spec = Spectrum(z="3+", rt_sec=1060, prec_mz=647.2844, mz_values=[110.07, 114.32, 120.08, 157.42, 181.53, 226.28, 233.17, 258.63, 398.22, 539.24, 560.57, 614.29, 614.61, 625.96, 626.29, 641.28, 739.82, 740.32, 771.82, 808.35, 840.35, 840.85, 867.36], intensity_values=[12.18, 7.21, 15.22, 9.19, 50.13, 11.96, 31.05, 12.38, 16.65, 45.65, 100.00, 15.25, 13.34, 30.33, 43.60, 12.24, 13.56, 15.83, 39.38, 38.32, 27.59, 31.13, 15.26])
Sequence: FLHQERM[Oxidation]DQC[Carbamidomethyl]ESSTR
Estimated confidence: weak, 60%
Fragment ions:
| m/z | ion |
|---|---|
| 110.07 | imm H |
| 120.08 | imm F |
| 233.17 | a2 |
| 398.22 | b3 |
| 560.57 | y13+++ |
| 641.28 | p-H2O+++ |
| 739.82 | y12-CH4SO++ |
| 740.32 | y12-CH4SO++ isotope |
| 771.82 | y12++ |
| 840.35 | y13++ |
| 840.85 | y13++ isotope |
| 867.36 | y7 |

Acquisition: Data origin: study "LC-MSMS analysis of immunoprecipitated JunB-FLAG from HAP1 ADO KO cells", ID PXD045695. Species sampled: Homo sapiens. Conditions of this sample: strain: HAP1; material: cells; genotype: ADO knockout, transfected with JUNB-FLAG plasmid; health: chronic myelogenous leukemia derived cell line; treatment: non-targeting control siRNA; dose: 25 nM siRNA; medium: IMDM; extract: JUNB-FLAG immunoprecipitation (Flag-Trap), Arg-C digest. Acquired on Orbitrap Eclipse with HCD.